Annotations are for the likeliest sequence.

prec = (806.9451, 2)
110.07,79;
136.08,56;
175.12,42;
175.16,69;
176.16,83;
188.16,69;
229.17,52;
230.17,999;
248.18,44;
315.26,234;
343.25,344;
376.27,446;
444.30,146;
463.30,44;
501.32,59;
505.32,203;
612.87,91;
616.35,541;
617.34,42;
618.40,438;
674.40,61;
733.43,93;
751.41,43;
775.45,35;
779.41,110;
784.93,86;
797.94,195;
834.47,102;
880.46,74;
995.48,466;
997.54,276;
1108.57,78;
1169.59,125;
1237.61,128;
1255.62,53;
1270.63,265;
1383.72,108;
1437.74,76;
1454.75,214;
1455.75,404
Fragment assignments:
- 136.08: Imm-Y
- 230.17: cleaved tag
- 315.26: a1
- 343.25: b1
- 376.27: y1
- 444.30: b2
- 501.32: b3
- 505.32: y2
- 616.35: b4
- 618.40: y3
- 733.43: y4
- 779.41: b5
- 797.94: precursor-H2O++
- 834.47: y5
- 880.46: b6
- 995.48: b7
- 997.54: y6
- 1108.57: b8
- 1169.59: y8
- 1237.61: b9
- 1270.63: y9
Proposed peptide: [+229.1629]-LTGDYTDIEK[+229.1629]
Certainty: 99%
Next best: none
Modified residues: a TMT 6/10/11-plex tag on the N-terminus and a TMT 6/10/11-plex tag on K10
Elemental formula: C66[13C]8H119N13[15N]2O24
Calculated mass: 1611.8761 Da
Precursor mass error: -0.3 ppm
Matched intensity: 76%
Cleavages seen: 9 of 9
From protein: E3 ubiquitin-protein ligase (DTX3L, A0A8V0ZF21)
Location: 174-183
Taxon: Gallus gallus

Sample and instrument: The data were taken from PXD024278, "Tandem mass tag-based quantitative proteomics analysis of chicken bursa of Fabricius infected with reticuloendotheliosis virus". The sample under study is from Gallus gallus. Sample details: strain: specific-pathogen-free chicken; material: bursa of Fabricius; fraction: 5. Cleaved with trypsin. Spectra were recorded on Q Exactive Plus using HCD fragmentation.